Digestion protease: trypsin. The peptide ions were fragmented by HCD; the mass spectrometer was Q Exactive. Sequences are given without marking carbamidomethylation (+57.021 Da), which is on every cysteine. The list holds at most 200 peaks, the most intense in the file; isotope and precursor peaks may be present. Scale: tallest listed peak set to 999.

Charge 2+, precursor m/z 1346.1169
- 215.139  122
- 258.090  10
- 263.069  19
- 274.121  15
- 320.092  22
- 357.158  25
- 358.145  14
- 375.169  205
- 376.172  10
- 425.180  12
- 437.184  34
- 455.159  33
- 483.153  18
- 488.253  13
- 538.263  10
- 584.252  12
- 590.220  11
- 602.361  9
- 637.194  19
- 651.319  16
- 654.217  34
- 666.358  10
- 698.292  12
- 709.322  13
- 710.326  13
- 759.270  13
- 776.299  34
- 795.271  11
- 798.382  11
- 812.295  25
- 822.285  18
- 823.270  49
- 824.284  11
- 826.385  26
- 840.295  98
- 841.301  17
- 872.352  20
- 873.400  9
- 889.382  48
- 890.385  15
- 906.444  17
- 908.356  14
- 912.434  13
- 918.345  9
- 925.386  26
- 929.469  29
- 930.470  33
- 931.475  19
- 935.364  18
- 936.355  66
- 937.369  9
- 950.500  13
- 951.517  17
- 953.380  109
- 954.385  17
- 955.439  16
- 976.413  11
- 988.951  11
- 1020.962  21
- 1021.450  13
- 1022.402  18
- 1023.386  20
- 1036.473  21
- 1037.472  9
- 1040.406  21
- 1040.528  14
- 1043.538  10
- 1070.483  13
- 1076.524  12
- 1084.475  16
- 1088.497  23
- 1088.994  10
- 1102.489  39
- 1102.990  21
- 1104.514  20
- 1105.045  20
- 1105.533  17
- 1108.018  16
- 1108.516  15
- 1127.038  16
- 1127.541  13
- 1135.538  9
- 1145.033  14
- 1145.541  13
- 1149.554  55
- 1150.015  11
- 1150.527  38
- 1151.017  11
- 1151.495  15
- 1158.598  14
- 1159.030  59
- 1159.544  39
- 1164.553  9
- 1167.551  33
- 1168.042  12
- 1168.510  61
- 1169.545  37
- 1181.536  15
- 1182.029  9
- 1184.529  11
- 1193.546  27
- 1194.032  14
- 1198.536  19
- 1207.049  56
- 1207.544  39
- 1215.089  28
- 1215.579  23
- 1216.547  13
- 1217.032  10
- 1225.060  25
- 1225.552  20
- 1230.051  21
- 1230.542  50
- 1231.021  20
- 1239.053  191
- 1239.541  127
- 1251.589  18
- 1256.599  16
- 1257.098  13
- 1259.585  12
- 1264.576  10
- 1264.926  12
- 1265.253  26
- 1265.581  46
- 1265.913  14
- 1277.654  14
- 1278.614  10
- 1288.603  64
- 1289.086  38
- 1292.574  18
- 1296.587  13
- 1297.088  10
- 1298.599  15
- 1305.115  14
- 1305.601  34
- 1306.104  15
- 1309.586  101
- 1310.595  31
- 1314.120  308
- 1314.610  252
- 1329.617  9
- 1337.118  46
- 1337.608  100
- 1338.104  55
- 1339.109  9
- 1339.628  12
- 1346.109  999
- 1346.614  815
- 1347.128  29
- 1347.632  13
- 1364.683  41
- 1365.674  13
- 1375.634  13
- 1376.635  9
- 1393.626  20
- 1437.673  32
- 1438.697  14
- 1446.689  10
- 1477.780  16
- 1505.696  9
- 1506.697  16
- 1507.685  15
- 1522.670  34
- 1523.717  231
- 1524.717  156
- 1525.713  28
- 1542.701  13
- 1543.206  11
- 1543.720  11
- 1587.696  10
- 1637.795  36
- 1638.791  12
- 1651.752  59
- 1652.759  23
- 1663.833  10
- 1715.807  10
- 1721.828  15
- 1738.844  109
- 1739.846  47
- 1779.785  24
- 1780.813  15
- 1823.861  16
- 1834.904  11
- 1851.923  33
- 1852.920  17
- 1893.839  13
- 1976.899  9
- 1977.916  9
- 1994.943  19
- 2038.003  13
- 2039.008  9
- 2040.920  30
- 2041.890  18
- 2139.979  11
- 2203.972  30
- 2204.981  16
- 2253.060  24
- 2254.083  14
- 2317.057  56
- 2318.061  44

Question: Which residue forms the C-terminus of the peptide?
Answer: V (valine).

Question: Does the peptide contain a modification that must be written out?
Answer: Yes: oxidation on M2.

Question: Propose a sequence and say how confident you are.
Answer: DM[+15.9949]GYGNWISKPQEEKNFYLCPV - very high

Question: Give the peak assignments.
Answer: y2 215.139, y3 375.169, y4 488.253, y5 651.319, y6 798.382, y7 912.434, y8 1040.528, y9 1169.545, y10 1298.599, y12 1523.717, y14 1738.844, y15 1851.923, y16 2038.003, y17^2 1076.524, y18^2 1105.045, y20^2 1215.089, y21^2 1288.603, b2 263.069, b3 320.092, b4 483.153, b6 654.217, b7 840.295, b8 953.380, b9 1040.406, b10 1168.510, b11 1265.581, b12 1393.626, b13 1522.670, b15 1779.785, b16 1893.839, b17 2040.920, b17^2 1020.962, b18 2203.972, b18^2 1102.489, b19 2317.057, b19^2 1159.030, b20^2 1239.053, y3-18 357.158, y12-18 1505.696, y12-17 1506.697, y14-17 1721.828, y15-17 1834.904, y21-64^2 1256.599, b6-64 590.220, b6-17 637.194, b7-64 776.299, b7-18 822.285, b7-17 823.270, b8-64 889.382, b8-18 935.364, b8-17 936.355, b9-64 976.413, b9-18 1022.402, b9-17 1023.386, b10-64 1104.514, b10-17 1151.495, b12-64 1329.617, b14-64 1587.696, b15-64 1715.807, b17-64 1976.899, b18-64 2139.979, b19-64 2253.060, b19-18^2 1150.015, b19-17^2 1150.527, b20-18^2 1230.051, b20-17^2 1230.542, a4 455.159, a8 925.386, precursor-64^2 1314.120, precursor-18^2 1337.118, precursor-17^2 1337.608, precursor^2 1346.109, CP internal 258.090, LC internal 274.121, NFY internal 425.180, YLC internal 437.184, NFYL internal 538.263, FYLC internal 584.252, y3 isotope 376.172, b7 isotope 841.301, b8-64 isotope 890.385, b8 isotope 954.385, b18^2 isotope 1102.990, y21-64^2 isotope 1257.098, precursor-64^2 isotope 1314.610, precursor-17^2 isotope 1338.104, precursor^2 isotope 1346.614, y12 isotope 1524.717, y12 2nd isotope 1525.713, y14 isotope 1739.846, y15 isotope 1852.920, b17-64 isotope 1977.916, y16 isotope 2039.008, b18 isotope 2204.981, b19 isotope 2318.061